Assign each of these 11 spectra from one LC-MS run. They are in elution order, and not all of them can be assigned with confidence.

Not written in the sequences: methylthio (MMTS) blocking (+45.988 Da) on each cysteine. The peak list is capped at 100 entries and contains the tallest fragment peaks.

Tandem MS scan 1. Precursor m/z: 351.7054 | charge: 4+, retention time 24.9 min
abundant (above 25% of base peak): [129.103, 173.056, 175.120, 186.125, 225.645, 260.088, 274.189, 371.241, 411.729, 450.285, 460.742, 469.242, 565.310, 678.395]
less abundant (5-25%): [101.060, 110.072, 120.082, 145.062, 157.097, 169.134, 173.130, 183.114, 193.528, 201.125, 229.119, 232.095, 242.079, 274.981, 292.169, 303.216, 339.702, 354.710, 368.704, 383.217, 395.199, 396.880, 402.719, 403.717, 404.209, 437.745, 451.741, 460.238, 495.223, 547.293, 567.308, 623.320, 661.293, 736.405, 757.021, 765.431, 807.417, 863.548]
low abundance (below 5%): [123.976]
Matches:
1. IKEDIHPSLPVR - high
Explained intensity: 27% | Cleavages seen: 4 of 11 | Protein's organism: Saccharomyces cerevisiae | Order not fixed by the main ion series: I1-H6, P7-L9
Ion assignments: 175.120 is y1 | 274.189 is y2 | 371.241 is y3 | 186.125 is y3^2 | 736.405 is b6 | 368.704 is b6^2 | 451.741 is b8-18^2 | 495.223 is int(EDIH) | 110.072 is immonium H

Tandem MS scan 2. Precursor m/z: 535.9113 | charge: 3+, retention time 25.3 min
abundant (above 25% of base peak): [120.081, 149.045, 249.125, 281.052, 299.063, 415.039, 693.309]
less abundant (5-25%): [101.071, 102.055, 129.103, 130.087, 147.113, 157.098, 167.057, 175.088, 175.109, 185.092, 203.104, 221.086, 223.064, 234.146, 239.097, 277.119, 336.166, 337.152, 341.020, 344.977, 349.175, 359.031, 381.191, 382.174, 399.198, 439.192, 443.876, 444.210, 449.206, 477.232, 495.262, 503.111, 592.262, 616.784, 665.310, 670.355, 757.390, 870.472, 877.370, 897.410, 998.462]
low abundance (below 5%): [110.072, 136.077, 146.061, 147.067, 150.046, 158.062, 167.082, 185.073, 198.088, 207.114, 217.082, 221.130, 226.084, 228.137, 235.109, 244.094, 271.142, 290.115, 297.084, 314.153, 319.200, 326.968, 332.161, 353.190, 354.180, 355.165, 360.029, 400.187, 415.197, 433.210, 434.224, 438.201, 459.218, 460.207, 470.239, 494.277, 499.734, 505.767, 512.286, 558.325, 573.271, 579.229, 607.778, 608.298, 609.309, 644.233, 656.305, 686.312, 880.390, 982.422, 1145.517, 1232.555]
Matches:
1. FEPSFTPNHDDTAK - very high
Explained intensity: 28% | Cleavages seen: 9 of 13 | Protein's organism: Saccharomyces cerevisiae | Order not fixed by the main ion series: F1-E2, P7-N8, H9-D10, T12-A13
Ion assignments: 147.113 is y1 | 319.200 is y3 | 434.224 is y4 | 686.312 is y6 | 897.410 is y8 | 449.206 is y8^2 | 998.462 is y9 | 499.734 is y9^2 | 1145.517 is y10 | 573.271 is y10^2 | 1232.555 is y11 | 616.784 is y11^2 | 665.310 is y12^2 | 443.876 is y12^3 | 277.119 is b2 | 129.103 is y1-18 | 130.087 is y1-17 | 880.390 is y8-17 | 607.778 is y11-18^2 | 656.305 is y12-18^2 | 249.125 is a2 | 314.153 is int(PSF-18) | 332.161 is int(PSF) | 433.210 is int(PSFT) | 102.055 is immonium E | 110.072 is immonium H | 120.081 is immonium F | 444.210 is y12^3 iso1

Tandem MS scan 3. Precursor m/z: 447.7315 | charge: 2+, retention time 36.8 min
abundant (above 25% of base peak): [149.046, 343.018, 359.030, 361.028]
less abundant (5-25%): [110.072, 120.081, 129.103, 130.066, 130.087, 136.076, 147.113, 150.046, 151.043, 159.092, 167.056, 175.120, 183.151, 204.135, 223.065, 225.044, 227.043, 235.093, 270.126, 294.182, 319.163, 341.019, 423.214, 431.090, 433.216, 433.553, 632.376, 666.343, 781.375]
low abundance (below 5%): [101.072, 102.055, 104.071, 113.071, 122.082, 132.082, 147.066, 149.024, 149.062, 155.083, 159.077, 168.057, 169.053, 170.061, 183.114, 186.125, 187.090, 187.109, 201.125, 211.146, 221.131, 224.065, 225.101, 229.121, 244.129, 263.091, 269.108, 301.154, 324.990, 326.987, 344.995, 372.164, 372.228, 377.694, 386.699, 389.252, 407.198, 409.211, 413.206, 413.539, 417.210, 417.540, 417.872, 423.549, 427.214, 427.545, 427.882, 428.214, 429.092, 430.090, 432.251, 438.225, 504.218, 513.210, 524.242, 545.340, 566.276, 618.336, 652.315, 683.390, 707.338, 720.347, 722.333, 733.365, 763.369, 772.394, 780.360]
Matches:
1. LCSGVTIR - high
Explained intensity: 12% | Cleavages seen: 5 of 7 | Protein's organism: Saccharomyces cerevisiae | Order not fixed by the main ion series: G4-V5, T6-I7
Ion assignments: 175.120 is y1 | 389.252 is y3 | 545.340 is y5 | 632.376 is y6 | 781.375 is y7 | 263.091 is b2 | 720.347 is b7 | 372.228 is y3-17 | 763.369 is y7-18 | 235.093 is a2

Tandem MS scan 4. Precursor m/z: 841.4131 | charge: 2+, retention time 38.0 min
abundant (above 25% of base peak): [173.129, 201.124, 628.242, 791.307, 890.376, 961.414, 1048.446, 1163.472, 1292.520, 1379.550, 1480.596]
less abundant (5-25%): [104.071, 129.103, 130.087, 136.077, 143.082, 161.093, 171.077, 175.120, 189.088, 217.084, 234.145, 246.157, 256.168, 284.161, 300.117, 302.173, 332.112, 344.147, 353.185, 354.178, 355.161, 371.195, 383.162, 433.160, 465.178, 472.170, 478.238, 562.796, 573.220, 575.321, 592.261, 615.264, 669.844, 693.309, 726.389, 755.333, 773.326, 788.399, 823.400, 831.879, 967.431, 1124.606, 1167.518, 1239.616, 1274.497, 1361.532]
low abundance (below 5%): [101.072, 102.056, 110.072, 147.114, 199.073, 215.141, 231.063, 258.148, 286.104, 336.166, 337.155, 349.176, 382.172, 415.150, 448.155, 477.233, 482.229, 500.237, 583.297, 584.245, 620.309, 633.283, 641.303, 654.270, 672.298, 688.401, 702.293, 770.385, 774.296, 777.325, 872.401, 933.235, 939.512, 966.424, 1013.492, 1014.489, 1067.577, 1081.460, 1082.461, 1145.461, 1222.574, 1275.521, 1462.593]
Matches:
1. DDLVDGGANHLAETVR - high
Explained intensity: 10% | Cleavages seen: 10 of 15 | Protein's organism: Saccharomyces cerevisiae | Order not fixed by the main ion series: N9-H10, A12-V15
Ion assignments: 175.120 is y1 | 575.321 is y5 | 688.401 is y6 | 939.512 is y8 | 1067.577 is y10 | 1124.606 is y11 | 562.796 is y11^2 | 1239.616 is y12 | 620.309 is y12^2 | 669.844 is y13^2 | 726.389 is y14^2 | 231.063 is b2 | 344.147 is b3 | 615.264 is b6 | 672.298 is b7 | 1222.574 is y12-17 | 654.270 is b7-18 | 102.056 is immonium E | 110.072 is immonium H

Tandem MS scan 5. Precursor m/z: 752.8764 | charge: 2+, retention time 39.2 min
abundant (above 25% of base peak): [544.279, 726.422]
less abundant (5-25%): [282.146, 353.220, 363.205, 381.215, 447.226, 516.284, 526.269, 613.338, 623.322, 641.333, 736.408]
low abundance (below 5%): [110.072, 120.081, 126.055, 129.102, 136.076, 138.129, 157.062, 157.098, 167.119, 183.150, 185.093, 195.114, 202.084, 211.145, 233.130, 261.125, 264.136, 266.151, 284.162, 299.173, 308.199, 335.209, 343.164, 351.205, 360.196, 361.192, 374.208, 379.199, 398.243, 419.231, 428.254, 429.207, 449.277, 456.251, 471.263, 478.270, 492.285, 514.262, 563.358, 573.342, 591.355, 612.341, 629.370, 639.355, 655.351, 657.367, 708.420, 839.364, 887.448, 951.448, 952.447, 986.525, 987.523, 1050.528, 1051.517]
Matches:
1. SPTGIVLM[+15.9949]NMGGPSK - very low
2. SPTGIVLMNM[+15.9949]GGPSK - very low
Positional isomers that this scan does not fully resolve.
Ion assignments (first sequence): 185.093 is b2 | 343.164 is b4 | 456.251 is b5 | 129.102 is y1-18 | 157.098 is a2 | 428.254 is a5

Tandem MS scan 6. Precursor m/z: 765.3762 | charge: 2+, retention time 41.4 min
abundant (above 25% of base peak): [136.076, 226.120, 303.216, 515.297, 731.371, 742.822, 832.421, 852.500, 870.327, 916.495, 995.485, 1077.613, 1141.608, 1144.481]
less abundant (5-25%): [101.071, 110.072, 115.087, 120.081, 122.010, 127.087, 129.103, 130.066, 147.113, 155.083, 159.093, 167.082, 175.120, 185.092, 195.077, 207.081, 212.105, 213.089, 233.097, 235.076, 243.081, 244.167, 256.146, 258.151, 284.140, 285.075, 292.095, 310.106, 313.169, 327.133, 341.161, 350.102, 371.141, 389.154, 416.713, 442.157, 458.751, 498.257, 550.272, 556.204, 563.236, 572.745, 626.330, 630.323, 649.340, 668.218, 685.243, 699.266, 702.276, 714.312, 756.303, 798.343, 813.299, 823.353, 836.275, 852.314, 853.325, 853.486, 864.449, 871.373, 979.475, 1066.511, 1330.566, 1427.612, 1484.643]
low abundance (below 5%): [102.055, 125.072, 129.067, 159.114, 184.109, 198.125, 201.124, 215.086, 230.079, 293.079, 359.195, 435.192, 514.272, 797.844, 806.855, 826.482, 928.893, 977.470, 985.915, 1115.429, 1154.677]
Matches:
1. EMQPQPGLVDIM[+15.9949]R - high
Explained intensity: 18% | Cleavages seen: 5 of 12 | Protein's organism: Saccharomyces cerevisiae | Order not fixed by the main ion series: E1-Q3, P4-Q5, P6-L8, D10-M12
Ion assignments: 175.120 is y1 | 550.272 is y4 | 649.340 is y5 | 916.495 is y8 | 458.751 is y8^2 | 1141.608 is y10 | 389.154 is b3 | 852.500 is y8-64 | 514.272 is y9-17^2 | 1077.613 is y10-64 | 626.330 is y11-18^2 | 243.081 is b2-18 | 371.141 is b3-18 | 102.055 is a1 | 233.097 is a2 | 101.071 is immonium Q
Likely interfering peptide: M[+15.9949]SDISDGSLTFDPK (2+), giving 147.113 is y1 | 235.076 is b2 | 244.167 is y2 | 350.102 is b3 | 359.195 is y3 | 864.449 is y8 | 979.475 is y9 | 1066.511 is y10

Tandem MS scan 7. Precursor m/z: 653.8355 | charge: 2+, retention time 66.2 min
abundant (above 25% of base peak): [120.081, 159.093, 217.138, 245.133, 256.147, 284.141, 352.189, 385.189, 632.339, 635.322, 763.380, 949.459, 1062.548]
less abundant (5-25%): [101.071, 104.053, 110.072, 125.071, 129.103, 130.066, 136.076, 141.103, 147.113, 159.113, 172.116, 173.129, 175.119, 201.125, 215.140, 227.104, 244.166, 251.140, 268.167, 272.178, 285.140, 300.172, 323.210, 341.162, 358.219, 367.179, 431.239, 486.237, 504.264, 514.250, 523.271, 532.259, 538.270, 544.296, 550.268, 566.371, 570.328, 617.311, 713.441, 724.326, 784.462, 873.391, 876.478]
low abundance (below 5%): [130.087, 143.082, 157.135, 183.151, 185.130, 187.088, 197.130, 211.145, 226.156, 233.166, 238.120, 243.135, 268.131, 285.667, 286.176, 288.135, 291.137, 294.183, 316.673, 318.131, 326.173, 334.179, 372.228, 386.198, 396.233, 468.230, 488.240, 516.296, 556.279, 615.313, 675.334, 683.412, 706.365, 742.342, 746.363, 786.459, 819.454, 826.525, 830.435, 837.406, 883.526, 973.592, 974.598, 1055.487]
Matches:
1. MLLWMPSTTAR - very high
Explained intensity: 36% | Cleavages seen: 5 of 10 | Protein's organism: Saccharomyces cerevisiae | Order not fixed by the main ion series: M1-L2, P6-A10
Ion assignments: 175.119 is y1 | 632.339 is y6 | 316.673 is y6^2 | 763.380 is y7 | 949.459 is y8 | 1062.548 is y9 | 245.133 is b2 | 358.219 is b3 | 544.296 is b4 | 675.334 is b5 | 615.313 is y6-17 | 217.138 is a2 | 104.053 is immonium M | 159.093 is immonium W

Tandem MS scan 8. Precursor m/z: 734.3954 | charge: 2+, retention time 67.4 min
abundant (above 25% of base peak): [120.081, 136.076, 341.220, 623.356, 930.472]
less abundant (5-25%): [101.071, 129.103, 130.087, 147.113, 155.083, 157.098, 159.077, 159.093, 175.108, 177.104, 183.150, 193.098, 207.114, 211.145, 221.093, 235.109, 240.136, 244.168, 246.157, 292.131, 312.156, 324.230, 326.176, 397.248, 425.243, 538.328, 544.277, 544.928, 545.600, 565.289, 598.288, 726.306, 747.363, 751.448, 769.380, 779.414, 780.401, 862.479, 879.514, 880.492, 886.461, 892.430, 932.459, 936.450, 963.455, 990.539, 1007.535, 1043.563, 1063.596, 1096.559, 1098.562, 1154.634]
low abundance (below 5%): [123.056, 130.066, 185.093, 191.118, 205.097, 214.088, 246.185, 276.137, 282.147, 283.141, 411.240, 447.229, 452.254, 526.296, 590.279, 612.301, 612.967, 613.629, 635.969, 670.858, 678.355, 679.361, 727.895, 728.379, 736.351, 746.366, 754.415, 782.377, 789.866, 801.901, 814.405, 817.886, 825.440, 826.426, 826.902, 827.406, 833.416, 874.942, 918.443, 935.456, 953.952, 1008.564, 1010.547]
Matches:
1. VDPIIPVPEFDAR - high
Explained intensity: 23% | Cleavages seen: 5 of 12 | Protein's organism: Saccharomyces cerevisiae | Order not fixed by the main ion series: V1-P3, V7-D11, A12-R13
Ion assignments: 246.157 is y2 | 833.416 is y7 | 930.472 is y8 | 1043.563 is y9 | 312.156 is b3 | 425.243 is b4 | 538.328 is b5 | 397.248 is a4 | 324.230 is int(PII) | 120.081 is immonium F

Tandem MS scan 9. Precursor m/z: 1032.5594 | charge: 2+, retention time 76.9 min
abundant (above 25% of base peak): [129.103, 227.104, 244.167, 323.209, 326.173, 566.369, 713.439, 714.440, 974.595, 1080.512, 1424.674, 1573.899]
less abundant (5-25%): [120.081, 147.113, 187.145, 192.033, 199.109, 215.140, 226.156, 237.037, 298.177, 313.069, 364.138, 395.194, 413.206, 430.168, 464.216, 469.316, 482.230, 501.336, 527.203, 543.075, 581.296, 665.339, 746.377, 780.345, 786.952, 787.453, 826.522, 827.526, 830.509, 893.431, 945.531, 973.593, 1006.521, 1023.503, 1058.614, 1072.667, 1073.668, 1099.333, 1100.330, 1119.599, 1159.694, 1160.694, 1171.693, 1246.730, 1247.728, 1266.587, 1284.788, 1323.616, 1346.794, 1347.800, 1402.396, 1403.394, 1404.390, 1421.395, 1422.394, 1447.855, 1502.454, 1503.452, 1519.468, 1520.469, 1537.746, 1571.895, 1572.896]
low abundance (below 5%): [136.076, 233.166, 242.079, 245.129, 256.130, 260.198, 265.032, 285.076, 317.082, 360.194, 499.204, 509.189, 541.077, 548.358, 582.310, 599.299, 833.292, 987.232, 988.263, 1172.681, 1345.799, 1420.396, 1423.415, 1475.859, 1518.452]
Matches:
1. KTEEEYLLIDESLLQLK - high
Explained intensity: 13% | Cleavages seen: 9 of 16 | Protein's organism: Saccharomyces cerevisiae | Order not fixed by the main ion series: K1-E5, E11-L13, L14-Q15
Ion assignments: 147.113 is y1 | 260.198 is y2 | 501.336 is y4 | 830.509 is y7 | 945.531 is y8 | 1058.614 is y9 | 1171.693 is y10 | 1284.788 is y11 | 1447.855 is y12 | 780.345 is b6 | 893.431 is b7 | 1006.521 is b8 | 1119.599 is b9 | 129.103 is y1-18 | 136.076 is immonium Y

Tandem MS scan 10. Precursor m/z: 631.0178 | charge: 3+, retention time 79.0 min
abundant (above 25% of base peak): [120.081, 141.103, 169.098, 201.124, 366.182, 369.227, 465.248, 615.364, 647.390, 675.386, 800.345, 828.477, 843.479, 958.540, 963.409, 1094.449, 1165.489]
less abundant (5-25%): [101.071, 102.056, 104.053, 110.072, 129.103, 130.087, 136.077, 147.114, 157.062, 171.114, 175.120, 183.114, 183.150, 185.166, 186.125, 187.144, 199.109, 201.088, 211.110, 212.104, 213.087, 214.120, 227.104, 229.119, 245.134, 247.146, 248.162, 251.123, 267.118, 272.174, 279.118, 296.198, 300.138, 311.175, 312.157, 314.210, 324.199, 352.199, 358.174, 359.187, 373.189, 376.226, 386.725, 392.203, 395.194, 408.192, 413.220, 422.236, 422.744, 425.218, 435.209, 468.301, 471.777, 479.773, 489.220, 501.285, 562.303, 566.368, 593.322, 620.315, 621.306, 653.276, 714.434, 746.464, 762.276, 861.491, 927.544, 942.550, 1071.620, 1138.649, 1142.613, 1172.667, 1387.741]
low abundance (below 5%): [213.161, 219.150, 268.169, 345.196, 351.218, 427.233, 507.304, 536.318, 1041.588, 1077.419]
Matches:
1. EVFMLVTLPDVPGAFKK - very high
Explained intensity: 32% | Cleavages seen: 9 of 16 | Protein's organism: Saccharomyces cerevisiae | Order not fixed by the main ion series: E1-V2, F3-L5, P12-K16
Ion assignments: 147.114 is y1 | 647.390 is y6 | 324.199 is y6^2 | 746.464 is y7 | 861.491 is y8 | 958.540 is y9 | 479.773 is y9^2 | 1071.620 is y10 | 536.318 is y10^2 | 1172.667 is y11 | 229.119 is b2 | 620.315 is b5 | 129.103 is y1-18 | 130.087 is y1-17 | 843.479 is y8-18 | 211.110 is b2-18 | 358.174 is b3-18 | 489.220 is b4-18 | 102.056 is a1 | 201.124 is a2 | 296.198 is int(LVT-18) | 312.157 is int(PDV) | 314.210 is int(LVT) | 373.189 is int(PGAF) | 392.203 is int(FML) | 501.285 is int(PGAFK) | 104.053 is immonium M | 120.081 is immonium F

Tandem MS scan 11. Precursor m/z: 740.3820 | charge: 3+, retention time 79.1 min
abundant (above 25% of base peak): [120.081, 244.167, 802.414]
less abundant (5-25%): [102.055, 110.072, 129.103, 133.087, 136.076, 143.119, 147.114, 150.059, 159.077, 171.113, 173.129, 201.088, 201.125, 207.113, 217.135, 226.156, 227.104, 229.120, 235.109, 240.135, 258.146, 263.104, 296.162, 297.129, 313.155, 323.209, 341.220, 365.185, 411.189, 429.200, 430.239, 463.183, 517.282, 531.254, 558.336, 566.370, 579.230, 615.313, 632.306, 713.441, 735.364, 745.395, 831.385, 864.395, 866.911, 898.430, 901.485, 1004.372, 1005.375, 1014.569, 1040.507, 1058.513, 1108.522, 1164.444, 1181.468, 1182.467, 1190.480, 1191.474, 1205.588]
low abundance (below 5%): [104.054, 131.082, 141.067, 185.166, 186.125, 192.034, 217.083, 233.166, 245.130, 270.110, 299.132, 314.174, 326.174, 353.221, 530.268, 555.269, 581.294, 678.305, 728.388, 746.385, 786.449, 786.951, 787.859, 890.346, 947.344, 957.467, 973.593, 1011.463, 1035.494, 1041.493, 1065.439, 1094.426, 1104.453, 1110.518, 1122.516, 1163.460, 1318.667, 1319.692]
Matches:
1. GKTDNVINDTFLVGLDSWPK - very high
Explained intensity: 37% | Cleavages seen: 13 of 19 | Protein's organism: Saccharomyces cerevisiae | Order not fixed by the main ion series: G1-K2, T3-V6, N8-D9, S17-W18
Ion assignments: 147.114 is y1 | 244.167 is y2 | 517.282 is y4 | 632.306 is y5 | 745.395 is y6 | 802.414 is y7 | 901.485 is y8 | 1014.569 is y9 | 746.385 is y13^2 | 186.125 is b2 | 615.313 is b6 | 728.388 is b7 | 957.467 is b9 | 1058.513 is b10 | 1205.588 is b11 | 1318.667 is b12 | 129.103 is y1-18 | 226.156 is y2-18 | 207.113 is y3-17^2 | 1040.507 is b10-18 | 1041.493 is b10-17 | 120.081 is immonium F

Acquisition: The sample material stems from Saccharomyces cerevisiae. The proteins underwent trypsin digestion.